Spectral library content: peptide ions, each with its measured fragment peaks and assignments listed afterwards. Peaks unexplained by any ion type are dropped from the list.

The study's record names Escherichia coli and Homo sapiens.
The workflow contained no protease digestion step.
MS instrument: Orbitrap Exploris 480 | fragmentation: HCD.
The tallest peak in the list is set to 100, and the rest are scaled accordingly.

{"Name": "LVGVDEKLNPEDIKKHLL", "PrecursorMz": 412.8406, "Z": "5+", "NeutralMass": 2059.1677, "mz_array": [638.437,564.650,546.824,510.346,507.343,489.291,433.777,382.247,376.263,364.885,342.129,270.181,251.150,245.186,213.160,185.165,157.097,132.102,129.102,110.071], "intensity_array": [16,12,33,11,9,20,14,11,44,25,22,19,9,9,39,80,13,16,100,13], "ion": ["y5","y14 3+","y9 2+","y4","internal IKKH","y8-H2O 2+","y7 2+","y3","y6 2+","y9 3+","internal PED","b3","internal HL","y2","b2","a2","internal VG","y1","internal VG-CO","immonium H"]}
P(correct): 99%

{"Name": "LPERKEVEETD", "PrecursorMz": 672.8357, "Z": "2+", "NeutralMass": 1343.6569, "mz_array": [1231.575,1134.531,1110.580,981.536,852.494,753.424,663.832,616.294,607.291,606.317,597.311,555.793,491.276,346.125,259.092,235.093,227.103,134.045], "intensity_array": [28,20,72,82,51,44,100,92,28,77,40,84,24,22,19,94,44,31], "ion": ["y10","y9","b9","b8","b7","b6","precursor-H2O 2+","y10 2+","y10-H2O 2+","b10 2+","b10-H2O 2+","b9 2+","b8 2+","y3-H2O","internal EE","y2","internal PE","y1"]}
P(correct): 99%

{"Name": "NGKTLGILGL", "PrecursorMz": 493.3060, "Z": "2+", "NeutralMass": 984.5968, "mz_array": [854.510,837.487,797.489,779.480,769.493,684.405,667.381,666.394,656.410,571.320,554.293,401.214,385.247,302.208,300.168,284.198,283.140,189.123,171.113,132.102], "intensity_array": [8,5,16,7,7,82,20,21,10,31,8,5,10,17,7,5,6,100,28,45], "ion": ["b9","b9-NH3","b8","b8-H2O","a8","b7","b7-NH3","b7-H2O","a7","b6","b6-NH3","b4","internal TLGI","y3","b3","y3-H2O","b3-NH3","y2","y2-H2O","y1"]}
P(correct): 99%

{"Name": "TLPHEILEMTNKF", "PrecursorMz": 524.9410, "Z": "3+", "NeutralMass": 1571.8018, "mz_array": [1124.566,882.440,804.462,769.355,751.342,719.372,691.378,680.346,679.842,673.368,640.312,631.318,590.331,578.294,509.271,477.246,449.251,364.162,294.181,243.145,235.119,215.139,207.125,187.144,166.086,120.081,110.071], "intensity_array": [7,5,4,10,4,13,15,9,8,5,12,7,9,10,12,13,6,14,12,8,31,17,5,100,10,21,12], "ion": ["y9","y7","b7","y6","y6-H2O","internal PHEILE","b6","y11 2+ iso1","y11 2+","b6-H2O","y5","y10 2+","internal PHEIL","b5","y4","internal LPHE","b4","internal PHE","y2","internal NK","internal PH","b2","internal PH-CO","a2","y1","immonium F","immonium H"]}
P(correct): 99%